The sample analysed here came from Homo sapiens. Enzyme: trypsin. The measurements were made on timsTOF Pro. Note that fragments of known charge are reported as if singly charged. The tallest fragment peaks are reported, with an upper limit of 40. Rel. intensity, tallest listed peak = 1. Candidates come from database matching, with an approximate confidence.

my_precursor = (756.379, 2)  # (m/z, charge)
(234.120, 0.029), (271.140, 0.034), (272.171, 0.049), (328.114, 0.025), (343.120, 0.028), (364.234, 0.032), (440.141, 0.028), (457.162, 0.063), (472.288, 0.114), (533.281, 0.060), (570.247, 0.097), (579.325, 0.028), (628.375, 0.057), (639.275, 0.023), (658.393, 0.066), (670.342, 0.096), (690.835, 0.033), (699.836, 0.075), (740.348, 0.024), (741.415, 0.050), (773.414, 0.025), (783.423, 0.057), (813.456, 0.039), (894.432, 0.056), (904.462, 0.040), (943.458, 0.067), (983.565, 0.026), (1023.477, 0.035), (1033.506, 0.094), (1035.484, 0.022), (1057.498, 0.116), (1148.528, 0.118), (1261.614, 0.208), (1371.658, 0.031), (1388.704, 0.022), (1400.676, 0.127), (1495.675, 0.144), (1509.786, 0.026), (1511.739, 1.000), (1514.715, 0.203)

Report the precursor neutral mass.
Evaluating 2 × (m/z − 1.00728) gives 1510.743 Da.

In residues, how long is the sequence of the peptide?
The peptide is 13 residues long.

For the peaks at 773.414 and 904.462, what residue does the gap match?
Between the peaks lies a gap of 131.048, matching methionine (M), for which the residue mass is 131.040.

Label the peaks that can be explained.
y4 472.29
y6 658.39
y7 773.41
y8 904.46
y9 1033.51
y10 1148.53
y11 1261.61
y12 2+ 699.84
b3 364.23
y12-H2O 2+ 690.84

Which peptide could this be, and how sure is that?
LHIDEMDSVPTVR, very strong

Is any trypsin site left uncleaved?
Count: 0.

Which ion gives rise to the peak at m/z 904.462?
Ion y8 is the peak at m/z 904.462: the last 8 residues (MDSVPTVR), charge 1+.